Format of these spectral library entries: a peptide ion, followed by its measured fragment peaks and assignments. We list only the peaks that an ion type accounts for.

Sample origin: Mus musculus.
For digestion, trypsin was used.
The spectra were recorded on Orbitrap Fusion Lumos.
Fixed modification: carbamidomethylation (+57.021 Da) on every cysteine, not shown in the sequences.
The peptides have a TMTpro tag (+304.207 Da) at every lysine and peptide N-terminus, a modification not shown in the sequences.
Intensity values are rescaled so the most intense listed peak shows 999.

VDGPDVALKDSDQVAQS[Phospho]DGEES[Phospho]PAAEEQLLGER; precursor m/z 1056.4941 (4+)
141.102 -- 59 internal-PA-CO;
169.097 -- 85 internal-PA;
175.119 -- 272 y1+;
240.134 -- 61 internal-PAA;
304.161 -- 60 y2+;
305.214 -- 185 tag ion;
361.183 -- 555 y3+;
376.288 -- 59 a1+;
404.282 -- 260 b1+;
474.267 -- 356 y4+;
519.309 -- 591 b2+;
576.331 -- 175 b3+;
587.351 -- 307 y5+;
606.814 -- 56 y11++;
698.384 -- 68 y6-NH3+;
715.409 -- 311 y6+;
788.410 -- 811 b5+;
826.441 -- 56 y7-H2O+;
844.451 -- 498 y7+;
887.478 -- 392 b6+;
955.479 -- 113 y8-H2O+;
958.515 -- 314 b7+;
973.494 -- 852 y8+;
1044.531 -- 920 y9+;
1071.599 -- 140 b8+;
1115.568 -- 371 y10+;
1212.620 -- 730 y11+;
1281.642 -- 270 y12-H3PO4+;
1410.682 -- 242 y13-H3PO4+;
1503.902 -- 549 b9+;
1596.748 -- 111 y15-H3PO4+;
1618.929 -- 455 b10+;
1705.957 -- 105 b11+;
1820.987 -- 819 b12+;
1921.050 -- 167 a13+;
1949.045 -- 999 b13+;
2020.116 -- 219 a14+;
2030.105 -- 97 b14-H2O+;
2048.114 -- 820 b14+;
2119.151 -- 537 b15+;
2247.208 -- 140 b16+;
2431.259 -- 81 b18-H3PO4+;
2617.315 -- 96 b20-H3PO4+
Confidence in the match: 99%

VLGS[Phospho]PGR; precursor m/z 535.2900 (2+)
112.087 -- 19 imm(R-NH3);
158.092 -- 21 y1-NH3+;
175.119 -- 125 y1+;
305.214 -- 110 tag ion;
312.166 -- 48 y3-NH3+;
329.193 -- 356 y3+;
376.287 -- 55 a1+;
404.282 -- 150 b1+;
455.236 -- 28 y5-H3PO4+;
486.301 -- 999 prec-H3PO4++;
517.366 -- 78 b2+;
568.319 -- 56 y6-H3PO4+;
574.388 -- 27 b3+;
643.409 -- 189 b4-H3PO4+
Confidence in the match: 95%